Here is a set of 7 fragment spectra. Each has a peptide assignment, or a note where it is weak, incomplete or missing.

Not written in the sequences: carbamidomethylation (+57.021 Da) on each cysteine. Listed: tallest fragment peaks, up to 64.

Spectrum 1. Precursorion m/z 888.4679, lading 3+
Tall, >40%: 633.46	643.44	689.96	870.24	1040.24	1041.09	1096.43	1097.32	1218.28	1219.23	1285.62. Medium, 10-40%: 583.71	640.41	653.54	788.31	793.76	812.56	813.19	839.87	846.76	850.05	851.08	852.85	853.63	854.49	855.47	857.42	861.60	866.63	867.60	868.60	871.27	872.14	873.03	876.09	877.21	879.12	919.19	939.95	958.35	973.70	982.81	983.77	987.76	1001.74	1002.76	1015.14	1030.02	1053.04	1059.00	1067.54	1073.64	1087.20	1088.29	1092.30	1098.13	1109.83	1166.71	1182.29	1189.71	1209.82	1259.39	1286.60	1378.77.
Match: not identified

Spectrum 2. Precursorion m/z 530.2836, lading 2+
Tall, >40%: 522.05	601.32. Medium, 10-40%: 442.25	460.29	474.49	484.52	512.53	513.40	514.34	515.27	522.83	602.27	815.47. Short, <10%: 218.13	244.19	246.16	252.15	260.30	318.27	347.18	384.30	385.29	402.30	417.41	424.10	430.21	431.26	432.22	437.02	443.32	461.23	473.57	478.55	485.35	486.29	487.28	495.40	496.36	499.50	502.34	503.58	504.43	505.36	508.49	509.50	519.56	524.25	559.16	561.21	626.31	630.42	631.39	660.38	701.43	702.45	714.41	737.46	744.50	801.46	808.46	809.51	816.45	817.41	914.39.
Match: none found

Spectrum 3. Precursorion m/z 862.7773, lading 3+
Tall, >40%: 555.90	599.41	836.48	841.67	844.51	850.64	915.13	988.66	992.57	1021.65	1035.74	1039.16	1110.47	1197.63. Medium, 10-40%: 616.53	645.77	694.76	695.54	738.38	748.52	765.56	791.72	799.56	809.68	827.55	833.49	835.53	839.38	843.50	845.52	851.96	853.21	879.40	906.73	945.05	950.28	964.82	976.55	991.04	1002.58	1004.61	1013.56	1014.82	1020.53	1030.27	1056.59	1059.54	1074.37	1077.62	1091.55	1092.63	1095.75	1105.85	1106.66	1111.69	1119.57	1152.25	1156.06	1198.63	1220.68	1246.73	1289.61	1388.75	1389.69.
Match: unknown

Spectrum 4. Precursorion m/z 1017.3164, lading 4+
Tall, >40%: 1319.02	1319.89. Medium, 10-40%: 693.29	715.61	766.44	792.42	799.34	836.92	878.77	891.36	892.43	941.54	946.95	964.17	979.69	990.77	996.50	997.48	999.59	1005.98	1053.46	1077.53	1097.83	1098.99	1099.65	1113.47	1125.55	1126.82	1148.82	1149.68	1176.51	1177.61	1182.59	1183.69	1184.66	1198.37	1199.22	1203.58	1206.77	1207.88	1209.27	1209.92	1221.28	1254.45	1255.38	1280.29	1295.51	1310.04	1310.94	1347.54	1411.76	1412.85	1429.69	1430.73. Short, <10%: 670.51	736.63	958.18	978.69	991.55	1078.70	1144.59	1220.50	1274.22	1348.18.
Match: none found

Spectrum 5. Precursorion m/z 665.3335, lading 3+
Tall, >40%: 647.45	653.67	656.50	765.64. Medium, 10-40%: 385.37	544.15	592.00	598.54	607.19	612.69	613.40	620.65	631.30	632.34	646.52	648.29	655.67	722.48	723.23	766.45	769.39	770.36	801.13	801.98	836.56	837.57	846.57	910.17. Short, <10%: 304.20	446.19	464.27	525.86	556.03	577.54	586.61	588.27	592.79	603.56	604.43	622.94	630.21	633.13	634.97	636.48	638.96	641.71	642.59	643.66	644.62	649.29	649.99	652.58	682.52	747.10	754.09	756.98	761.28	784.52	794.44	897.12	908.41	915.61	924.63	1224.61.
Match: NSTPQKDTLTNYENIQK (confidence 0.55) or something unlisted (confidence 0.45)
Fragment matches: [(544.15, "b10++"), (592.00, "b11-H2O++"), (598.54, "y15+++"), (612.69, "y10++"), (613.40, "y5-H2O"), (631.30, "y5"), (656.50, "b6"), (682.52, "b12++"), (747.10, "b13++"), (794.44, "y6"), (846.57, "y14++"), (897.12, "y15++"), (908.41, "y7"), (915.61, "b16-H2O++"), (924.63, "b16++")]

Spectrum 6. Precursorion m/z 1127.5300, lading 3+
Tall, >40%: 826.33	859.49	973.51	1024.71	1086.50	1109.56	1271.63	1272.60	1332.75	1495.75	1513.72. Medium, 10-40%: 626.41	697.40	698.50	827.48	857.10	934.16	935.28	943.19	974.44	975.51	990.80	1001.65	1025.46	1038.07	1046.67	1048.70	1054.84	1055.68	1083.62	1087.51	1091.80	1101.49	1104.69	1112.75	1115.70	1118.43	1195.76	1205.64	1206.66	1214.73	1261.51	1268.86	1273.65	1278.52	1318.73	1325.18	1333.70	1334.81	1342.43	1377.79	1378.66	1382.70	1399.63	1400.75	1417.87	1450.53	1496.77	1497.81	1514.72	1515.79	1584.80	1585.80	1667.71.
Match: none found

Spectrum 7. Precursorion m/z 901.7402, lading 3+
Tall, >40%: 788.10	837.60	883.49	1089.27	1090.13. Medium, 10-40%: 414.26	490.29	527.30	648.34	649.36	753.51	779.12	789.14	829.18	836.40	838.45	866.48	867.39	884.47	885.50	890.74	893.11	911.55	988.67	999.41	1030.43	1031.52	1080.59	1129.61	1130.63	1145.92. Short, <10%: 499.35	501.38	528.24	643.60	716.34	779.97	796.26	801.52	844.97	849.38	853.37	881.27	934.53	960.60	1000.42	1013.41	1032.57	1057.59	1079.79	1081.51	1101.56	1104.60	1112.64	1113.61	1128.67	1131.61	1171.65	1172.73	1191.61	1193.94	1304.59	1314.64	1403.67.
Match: unidentified

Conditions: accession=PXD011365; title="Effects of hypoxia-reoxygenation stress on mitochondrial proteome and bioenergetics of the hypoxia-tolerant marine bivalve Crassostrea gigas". The origin of the sample is Magallana gigas. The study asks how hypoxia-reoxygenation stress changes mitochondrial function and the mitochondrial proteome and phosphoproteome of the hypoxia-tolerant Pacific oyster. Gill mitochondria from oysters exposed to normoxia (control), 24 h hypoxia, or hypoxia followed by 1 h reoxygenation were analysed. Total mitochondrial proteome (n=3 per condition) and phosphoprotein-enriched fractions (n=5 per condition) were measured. Digested with trypsin. Fragment m/z values are accurate only to about 0.5.